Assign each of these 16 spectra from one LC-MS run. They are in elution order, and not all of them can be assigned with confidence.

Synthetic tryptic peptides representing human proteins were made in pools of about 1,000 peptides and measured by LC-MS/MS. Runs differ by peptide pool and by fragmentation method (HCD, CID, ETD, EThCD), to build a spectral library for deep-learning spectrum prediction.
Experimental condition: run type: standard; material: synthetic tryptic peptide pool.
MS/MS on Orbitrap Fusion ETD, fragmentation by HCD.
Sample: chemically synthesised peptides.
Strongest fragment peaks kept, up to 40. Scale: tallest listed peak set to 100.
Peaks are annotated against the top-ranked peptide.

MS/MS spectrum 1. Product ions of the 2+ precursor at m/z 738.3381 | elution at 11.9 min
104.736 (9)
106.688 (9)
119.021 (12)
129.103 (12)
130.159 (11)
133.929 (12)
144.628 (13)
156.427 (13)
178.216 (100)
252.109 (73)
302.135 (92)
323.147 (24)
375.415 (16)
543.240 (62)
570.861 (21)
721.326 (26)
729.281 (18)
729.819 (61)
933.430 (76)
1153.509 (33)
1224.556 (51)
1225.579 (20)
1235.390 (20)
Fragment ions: 252.109 = b2; 302.135 = y3; 323.147 = b3; 543.240 = y6; 729.819 = parent-NH3++; 933.430 = b9; 1153.509 = y12; 1224.556 = y13; 1225.579 = y13 13C
Top hit: NHAGGQRPDPGSPEG (prob. 0.90)

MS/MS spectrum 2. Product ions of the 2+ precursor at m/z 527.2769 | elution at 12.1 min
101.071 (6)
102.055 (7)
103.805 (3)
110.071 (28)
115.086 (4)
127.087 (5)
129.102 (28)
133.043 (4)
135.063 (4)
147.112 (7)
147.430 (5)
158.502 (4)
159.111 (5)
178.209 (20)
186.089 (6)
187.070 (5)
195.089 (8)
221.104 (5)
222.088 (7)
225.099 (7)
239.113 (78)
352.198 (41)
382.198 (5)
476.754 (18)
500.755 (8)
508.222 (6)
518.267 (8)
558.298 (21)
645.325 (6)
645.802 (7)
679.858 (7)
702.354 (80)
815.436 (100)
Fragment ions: 101.071 = imm(Q); 110.071 = imm(H); 221.104 = b2-H2O; 239.113 = b2; 352.198 = b3; 476.754 = y9++; 518.267 = parent-H2O++; 558.298 = y5; 645.325 = y6; 702.354 = y7; 815.436 = y8
Top hit: THLGSPSAQR (prob. 0.99)

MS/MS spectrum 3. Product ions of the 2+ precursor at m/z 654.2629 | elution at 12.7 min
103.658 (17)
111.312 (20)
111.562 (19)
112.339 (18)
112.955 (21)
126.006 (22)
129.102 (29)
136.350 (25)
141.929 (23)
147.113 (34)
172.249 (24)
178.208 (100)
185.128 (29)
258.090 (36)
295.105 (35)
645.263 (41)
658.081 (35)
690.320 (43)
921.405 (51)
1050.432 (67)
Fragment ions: 645.263 = parent-H2O++; 921.405 = y8; 1050.432 = y9
Top hit: DAAEAEAWMGEQ (prob. 0.60) / C(+57.02)PESGEHYEVT (prob. 0.15)
Another sequence also explains some of the peaks.

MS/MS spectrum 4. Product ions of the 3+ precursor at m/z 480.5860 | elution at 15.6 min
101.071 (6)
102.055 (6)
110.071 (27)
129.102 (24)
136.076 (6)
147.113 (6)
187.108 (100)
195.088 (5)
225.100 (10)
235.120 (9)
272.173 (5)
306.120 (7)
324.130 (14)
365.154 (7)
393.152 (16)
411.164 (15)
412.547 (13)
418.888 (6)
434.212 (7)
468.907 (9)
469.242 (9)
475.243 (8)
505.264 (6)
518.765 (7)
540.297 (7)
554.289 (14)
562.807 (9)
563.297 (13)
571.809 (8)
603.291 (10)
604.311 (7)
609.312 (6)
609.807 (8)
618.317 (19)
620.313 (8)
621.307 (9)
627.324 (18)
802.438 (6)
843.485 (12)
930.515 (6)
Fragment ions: 101.071 = imm(Q); 102.055 = a1; 110.071 = imm(H); 187.108 = y2; 195.088 = internal GH; 225.100 = internal HS; 235.120 = internal PH; 306.120 = b3-H2O; 324.130 = b3; 393.152 = b4-H2O; 411.164 = b4; 434.212 = internal PHAQ; 518.765 = b10-H2O++; 554.289 = b11-H2O++; 563.297 = b11++; 603.291 = b6-H2O; 618.317 = b12-H2O++; 620.313 = y6; 621.307 = b6; 627.324 = b12++
Top hit: EGHSPLKAPHAQPA (prob. 0.90)

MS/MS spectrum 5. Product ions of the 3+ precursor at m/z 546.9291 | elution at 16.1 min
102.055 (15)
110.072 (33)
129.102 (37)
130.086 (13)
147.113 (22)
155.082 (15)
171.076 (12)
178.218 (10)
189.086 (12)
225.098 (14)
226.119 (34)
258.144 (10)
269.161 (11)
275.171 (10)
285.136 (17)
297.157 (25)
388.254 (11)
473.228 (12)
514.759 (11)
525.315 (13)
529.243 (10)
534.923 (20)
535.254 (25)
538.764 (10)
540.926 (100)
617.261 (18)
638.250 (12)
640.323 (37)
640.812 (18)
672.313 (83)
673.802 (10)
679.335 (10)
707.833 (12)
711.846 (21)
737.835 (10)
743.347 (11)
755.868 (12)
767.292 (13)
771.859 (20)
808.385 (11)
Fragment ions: 102.055 = a1; 110.072 = imm(H); 129.102 = y1-H2O; 130.086 = y1-NH3; 147.113 = y1; 189.086 = a2; 225.098 = internal SH; 258.144 = y2-NH3; 275.171 = y2; 388.254 = y3; 525.315 = y4; 540.926 = parent-H2O+++; 617.261 = b11-H2O++; 638.250 = b6-H2O; 640.323 = y5; 673.802 = b12-H2O++; 711.846 = y12++; 737.835 = b13-H2O++; 767.292 = b7-H2O
Top hit: ESSSHQETLDHIQK (prob. 0.90)

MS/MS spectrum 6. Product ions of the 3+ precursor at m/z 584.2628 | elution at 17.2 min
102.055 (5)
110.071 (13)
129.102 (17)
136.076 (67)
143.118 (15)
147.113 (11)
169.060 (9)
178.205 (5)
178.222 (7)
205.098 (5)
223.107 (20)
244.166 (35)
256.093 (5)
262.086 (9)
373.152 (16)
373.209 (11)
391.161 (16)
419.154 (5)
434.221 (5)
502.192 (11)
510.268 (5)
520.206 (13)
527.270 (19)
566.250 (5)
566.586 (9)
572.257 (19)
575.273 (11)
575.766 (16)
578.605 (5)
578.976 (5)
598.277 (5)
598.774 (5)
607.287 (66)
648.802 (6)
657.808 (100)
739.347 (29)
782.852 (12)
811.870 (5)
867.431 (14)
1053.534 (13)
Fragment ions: 102.055 = a1; 110.071 = imm(H); 129.102 = y1-H2O; 136.076 = imm(Y); 147.113 = y1; 169.060 = b2-H2O; 244.166 = y2; 256.093 = b3-H2O; 262.086 = internal TC(+57.02); 373.209 = y3; 419.154 = b4-H2O; 434.221 = y7++; 510.268 = y4; 520.206 = b5-H2O; 527.270 = y9++; 598.277 = y10-H2O++; 598.774 = y10-NH3++; 607.287 = y10++; 648.802 = y11-H2O++; 657.808 = y11++; 782.852 = y13++; 867.431 = y7; 1053.534 = y9
Top hit: EGSYTC(+57.02)SVQTQHEPK (prob. 0.99)

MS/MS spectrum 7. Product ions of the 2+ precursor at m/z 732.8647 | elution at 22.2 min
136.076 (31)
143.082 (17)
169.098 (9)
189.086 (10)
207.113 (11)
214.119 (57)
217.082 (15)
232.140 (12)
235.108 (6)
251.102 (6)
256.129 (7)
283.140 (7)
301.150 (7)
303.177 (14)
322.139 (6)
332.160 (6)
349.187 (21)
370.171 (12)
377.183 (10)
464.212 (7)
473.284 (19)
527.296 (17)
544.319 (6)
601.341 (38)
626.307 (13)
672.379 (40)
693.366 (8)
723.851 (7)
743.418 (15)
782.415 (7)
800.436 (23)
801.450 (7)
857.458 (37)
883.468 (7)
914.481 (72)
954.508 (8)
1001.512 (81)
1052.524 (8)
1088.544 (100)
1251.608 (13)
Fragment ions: 136.076 = imm(Y); 143.082 = b2; 207.113 = internal AY-CO; 214.119 = b3; 232.140 = y2; 235.108 = internal AY; 251.102 = internal YS; 303.177 = y3; 322.139 = internal AYS; 349.187 = a4; 377.183 = b4; 464.212 = b5; 473.284 = y5; 527.296 = y6-NH3; 544.319 = y6; 601.341 = y7; 626.307 = y15++; 672.379 = y8; 723.851 = parent-H2O++; 743.418 = y9; 800.436 = y10; 801.450 = y10 13C; 857.458 = y11; 914.481 = y12; 1001.512 = y13; 1088.544 = y14; 1251.608 = y15
Top hit: AAAYSSGGGAAGAGLAGR (prob. 0.99)

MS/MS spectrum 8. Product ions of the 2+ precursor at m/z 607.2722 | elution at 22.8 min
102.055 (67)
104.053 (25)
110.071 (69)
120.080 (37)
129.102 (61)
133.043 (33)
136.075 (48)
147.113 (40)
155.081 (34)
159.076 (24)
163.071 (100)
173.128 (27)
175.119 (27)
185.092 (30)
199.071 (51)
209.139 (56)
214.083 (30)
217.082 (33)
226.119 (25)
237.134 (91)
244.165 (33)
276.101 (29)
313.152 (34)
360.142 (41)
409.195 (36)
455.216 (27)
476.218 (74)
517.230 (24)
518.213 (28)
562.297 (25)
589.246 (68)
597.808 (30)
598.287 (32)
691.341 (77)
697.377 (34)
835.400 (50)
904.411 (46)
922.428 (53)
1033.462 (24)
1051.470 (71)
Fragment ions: 102.055 = imm(E); 110.071 = imm(H); 163.071 = y2; 199.071 = internal ES-H2O; 209.139 = a2; 217.082 = internal ES; 237.134 = b2; 409.195 = b8-H2O++; 455.216 = internal PDLE; 517.230 = b10-H2O++; 562.297 = b5; 691.341 = b6; 835.400 = b8; 904.411 = b9-H2O; 922.428 = b9; 1033.462 = b10-H2O; 1051.470 = b10
Top hit: HVPDLESGSESG (prob. 0.99)

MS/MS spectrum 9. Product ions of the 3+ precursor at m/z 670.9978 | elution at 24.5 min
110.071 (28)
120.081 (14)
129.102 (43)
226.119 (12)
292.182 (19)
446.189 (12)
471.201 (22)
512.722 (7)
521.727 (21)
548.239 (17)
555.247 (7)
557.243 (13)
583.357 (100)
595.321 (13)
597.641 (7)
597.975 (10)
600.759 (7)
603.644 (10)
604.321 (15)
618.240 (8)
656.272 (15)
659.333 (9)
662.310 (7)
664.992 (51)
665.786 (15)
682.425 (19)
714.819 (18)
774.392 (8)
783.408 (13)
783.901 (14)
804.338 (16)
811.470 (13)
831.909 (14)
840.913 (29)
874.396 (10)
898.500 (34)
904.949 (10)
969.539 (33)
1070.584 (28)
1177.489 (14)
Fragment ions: 110.071 = imm(H); 292.182 = y5++; 446.189 = b4; 471.201 = b9++; 512.722 = b10-H2O++; 521.727 = b10++; 548.239 = b11-H2O++; 557.243 = b11++; 583.357 = y5; 595.321 = y11-H2O++; 600.759 = b12++; 603.644 = y17+++; 604.321 = y11++; 618.240 = b6; 656.272 = b13-H2O++; 664.992 = parent-H2O+++; 682.425 = y6; 714.819 = b14++; 774.392 = y15-H2O++; 783.408 = y15++; 783.901 = y15++ 13C; 804.338 = b8; 811.470 = y7; 831.909 = y16-H2O++; 840.913 = y16++; 898.500 = y8; 969.539 = y9; 1070.584 = y10
Top hit: SDKDGDSVHTASEVPLTPR (prob. 0.99)

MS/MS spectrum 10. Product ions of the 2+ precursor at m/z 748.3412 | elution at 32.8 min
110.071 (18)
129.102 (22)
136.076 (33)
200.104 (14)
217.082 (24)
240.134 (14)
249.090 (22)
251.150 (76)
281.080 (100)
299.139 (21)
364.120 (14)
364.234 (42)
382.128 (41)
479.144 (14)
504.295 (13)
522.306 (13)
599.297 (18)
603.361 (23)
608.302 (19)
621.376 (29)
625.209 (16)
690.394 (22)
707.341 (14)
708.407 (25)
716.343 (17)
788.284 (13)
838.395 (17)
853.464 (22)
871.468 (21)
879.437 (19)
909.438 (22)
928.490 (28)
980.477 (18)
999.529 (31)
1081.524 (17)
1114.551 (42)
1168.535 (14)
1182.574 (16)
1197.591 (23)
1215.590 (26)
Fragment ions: 110.071 = imm(H); 136.076 = imm(Y); 217.082 = y2-CH4SO; 249.090 = internal TM(+15.99); 251.150 = b2; 281.080 = y2; 364.120 = y3-H2O; 364.234 = b3; 382.128 = y3; 479.144 = y4-H2O; 504.295 = b5-H2O; 522.306 = b5; 599.297 = b12-H2O++; 603.361 = b6-H2O; 608.302 = b12++; 621.376 = b6; 625.209 = y6; 690.394 = b7-H2O; 708.407 = b7; 716.343 = parent-CH4SO++; 788.284 = y7; 853.464 = b8-H2O; 871.468 = b8; 928.490 = b9; 999.529 = b10; 1114.551 = b11; 1197.591 = b12-H2O; 1215.590 = b12
Top hit: LHLGTVSYGADTM(+15.99)D (prob. 0.99)

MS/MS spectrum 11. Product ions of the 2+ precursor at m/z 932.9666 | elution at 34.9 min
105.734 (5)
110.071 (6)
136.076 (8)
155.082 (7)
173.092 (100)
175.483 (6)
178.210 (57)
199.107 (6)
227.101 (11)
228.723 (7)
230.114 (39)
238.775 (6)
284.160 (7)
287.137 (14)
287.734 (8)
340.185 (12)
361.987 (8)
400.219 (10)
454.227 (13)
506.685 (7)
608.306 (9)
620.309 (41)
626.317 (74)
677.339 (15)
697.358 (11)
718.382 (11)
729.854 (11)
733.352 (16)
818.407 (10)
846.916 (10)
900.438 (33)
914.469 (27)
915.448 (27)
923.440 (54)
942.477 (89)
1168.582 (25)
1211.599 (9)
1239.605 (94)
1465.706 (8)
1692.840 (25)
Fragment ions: 110.071 = imm(H); 155.082 = y2-H2O; 173.092 = y2; 199.107 = internal PE-CO; 227.101 = internal PE; 230.114 = y3; 287.137 = y4; 340.185 = internal PEL; 400.219 = y5; 454.227 = internal PELGG; 608.306 = y7-H2O; 620.309 = b6; 626.317 = y7; 677.339 = b7; 697.358 = y8; 733.352 = b15++; 818.407 = b17++; 846.916 = b18++; 923.440 = y10; 942.477 = b10; 1168.582 = b12; 1239.605 = b13; 1465.706 = b15; 1692.840 = b18
Top hit: SHPQGLGPPAPEAPELGGPG (prob. 0.90)

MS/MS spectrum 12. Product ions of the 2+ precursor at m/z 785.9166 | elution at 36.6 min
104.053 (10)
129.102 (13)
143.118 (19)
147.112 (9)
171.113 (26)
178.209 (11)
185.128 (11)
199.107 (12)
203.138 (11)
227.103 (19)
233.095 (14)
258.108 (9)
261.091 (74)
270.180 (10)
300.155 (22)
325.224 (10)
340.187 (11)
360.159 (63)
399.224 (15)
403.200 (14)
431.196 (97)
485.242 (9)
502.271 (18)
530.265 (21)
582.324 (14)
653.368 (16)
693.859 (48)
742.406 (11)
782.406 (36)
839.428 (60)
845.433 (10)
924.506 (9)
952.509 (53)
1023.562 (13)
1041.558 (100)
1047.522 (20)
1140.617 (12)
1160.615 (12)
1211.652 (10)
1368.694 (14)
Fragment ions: 104.053 = imm(M); 143.118 = internal VA-CO; 171.113 = internal VA; 185.128 = y2-H2O; 203.138 = y2; 233.095 = a2; 258.108 = internal QE; 261.091 = b2; 270.180 = internal VAV; 300.155 = internal EVA; 325.224 = internal PVK; 360.159 = b3; 399.224 = internal EVAV; 403.200 = a4; 431.196 = b4; 502.271 = a5; 530.265 = b5; 582.324 = internal PVKQE; 653.368 = internal PVKQEA; 845.433 = y8; 1023.562 = y10-H2O; 1041.558 = y10; 1140.617 = y11; 1211.652 = y12; 1368.694 = b13
Top hit: MEVAVPVKQEAEGLA (prob. 0.90)

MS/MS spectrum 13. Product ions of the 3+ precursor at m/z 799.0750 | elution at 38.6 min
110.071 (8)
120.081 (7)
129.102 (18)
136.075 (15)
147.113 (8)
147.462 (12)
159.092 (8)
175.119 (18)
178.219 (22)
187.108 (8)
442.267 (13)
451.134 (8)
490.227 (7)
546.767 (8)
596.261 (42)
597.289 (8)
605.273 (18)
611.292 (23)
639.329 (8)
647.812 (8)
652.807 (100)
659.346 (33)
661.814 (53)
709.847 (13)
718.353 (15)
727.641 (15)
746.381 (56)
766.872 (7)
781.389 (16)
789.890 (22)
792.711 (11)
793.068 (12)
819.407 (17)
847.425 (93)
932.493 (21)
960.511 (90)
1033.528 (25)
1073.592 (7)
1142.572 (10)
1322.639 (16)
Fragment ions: 110.071 = imm(H); 175.119 = y1; 546.767 = b9++; 611.292 = b10++; 652.807 = b11-H2O++; 659.346 = y6; 661.814 = b11++; 709.847 = b12-NH3++; 718.353 = b12++; 746.381 = y7; 793.068 = parent-H2O+++; 819.407 = b7; 847.425 = y8; 932.493 = b8; 960.511 = y9; 1033.528 = y18-NH3++; 1073.592 = y10
Top hit: PQSHIQQIC(+57.02)ETILTSGENLAR (prob. 0.99)

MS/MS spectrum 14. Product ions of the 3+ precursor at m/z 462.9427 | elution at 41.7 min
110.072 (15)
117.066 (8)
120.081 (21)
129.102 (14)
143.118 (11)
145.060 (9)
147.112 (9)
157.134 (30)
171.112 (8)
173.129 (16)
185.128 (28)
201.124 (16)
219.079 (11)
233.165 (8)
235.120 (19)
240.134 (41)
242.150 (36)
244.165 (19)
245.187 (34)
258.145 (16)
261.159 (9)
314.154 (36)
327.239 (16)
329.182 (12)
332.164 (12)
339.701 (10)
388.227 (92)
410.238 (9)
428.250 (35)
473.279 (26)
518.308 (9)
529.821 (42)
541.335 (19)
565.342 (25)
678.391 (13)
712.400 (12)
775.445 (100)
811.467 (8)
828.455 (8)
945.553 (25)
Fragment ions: 110.072 = imm(H); 117.066 = a2; 129.102 = y1-H2O; 143.118 = internal LG-CO; 145.060 = b2; 147.112 = y1; 157.134 = internal LA-CO; 171.112 = internal LG; 173.129 = internal SL-CO; 185.128 = internal LA; 201.124 = internal SL; 235.120 = internal PH; 240.134 = b3-H2O; 242.150 = internal ALG; 244.165 = y2; 258.145 = b3; 329.182 = b4; 339.701 = y6++; 388.227 = y7++; 410.238 = y4-H2O; 428.250 = y4; 473.279 = y9++; 529.821 = y10++; 541.335 = y5; 565.342 = y11++; 678.391 = y6; 775.445 = y7; 945.553 = y9
Top hit: GSLALGLPHLPSPK (prob. 0.99)

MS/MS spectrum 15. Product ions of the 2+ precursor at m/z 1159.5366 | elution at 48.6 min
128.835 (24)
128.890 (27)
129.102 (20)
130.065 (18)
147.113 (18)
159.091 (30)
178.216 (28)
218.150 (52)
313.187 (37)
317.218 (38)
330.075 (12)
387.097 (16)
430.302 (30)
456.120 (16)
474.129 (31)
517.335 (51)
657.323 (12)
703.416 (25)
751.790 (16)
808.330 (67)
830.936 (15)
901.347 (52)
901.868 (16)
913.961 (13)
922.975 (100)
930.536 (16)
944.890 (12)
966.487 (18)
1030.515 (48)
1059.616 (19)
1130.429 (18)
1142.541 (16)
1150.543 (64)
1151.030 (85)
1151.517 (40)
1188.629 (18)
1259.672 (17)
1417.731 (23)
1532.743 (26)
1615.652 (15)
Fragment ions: 129.102 = y1-H2O; 147.113 = y1; 159.091 = imm(W); 218.150 = y2; 313.187 = internal PSK; 317.218 = y3; 330.075 = b3; 387.097 = b4; 430.302 = y4; 456.120 = b5-H2O; 474.129 = b5; 517.335 = y5; 703.416 = y6; 751.790 = b15++; 808.330 = b16++; 830.936 = y15++; 901.347 = b9; 913.961 = y17-H2O++; 922.975 = y17++; 930.536 = y8; 944.890 = b18++; 966.487 = y18++; 1030.515 = y20++; 1130.429 = b12; 1150.543 = parent-H2O++; 1151.030 = parent-NH3++; 1151.517 = parent-NH3++ 13C; 1188.629 = y10; 1259.672 = y11; 1417.731 = y13; 1532.743 = y14; 1615.652 = b16
Top hit: C(+39.99)DAGSPSKDSAAEENLWSLVAK (prob. 0.75)

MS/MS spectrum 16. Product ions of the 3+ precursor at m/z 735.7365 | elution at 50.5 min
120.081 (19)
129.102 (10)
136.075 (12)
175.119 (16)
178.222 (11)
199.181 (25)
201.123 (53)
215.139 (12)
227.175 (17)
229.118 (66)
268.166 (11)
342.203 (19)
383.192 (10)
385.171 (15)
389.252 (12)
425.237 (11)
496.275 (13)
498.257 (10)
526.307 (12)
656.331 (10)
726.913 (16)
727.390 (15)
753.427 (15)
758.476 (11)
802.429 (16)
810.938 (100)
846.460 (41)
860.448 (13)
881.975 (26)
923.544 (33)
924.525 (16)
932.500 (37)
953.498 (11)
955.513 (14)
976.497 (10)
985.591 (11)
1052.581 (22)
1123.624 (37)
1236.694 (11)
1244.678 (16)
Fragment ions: 175.119 = y1; 199.181 = internal LL-CO; 201.123 = a2; 215.139 = internal LT; 227.175 = internal LL; 229.118 = b2; 342.203 = b3; 385.171 = internal PASE; 389.252 = y3; 425.237 = b4-H2O; 496.275 = b5-H2O; 498.257 = internal PASEI; 526.307 = y4; 802.429 = y15-NH3++; 810.938 = y15++; 846.460 = y16++; 881.975 = y17++; 923.544 = y8; 932.500 = y18++; 1052.581 = y9; 1123.624 = y10; 1236.694 = y11
Top hit: DLLTAAPASEIAEGLNLHTIR (prob. 0.99)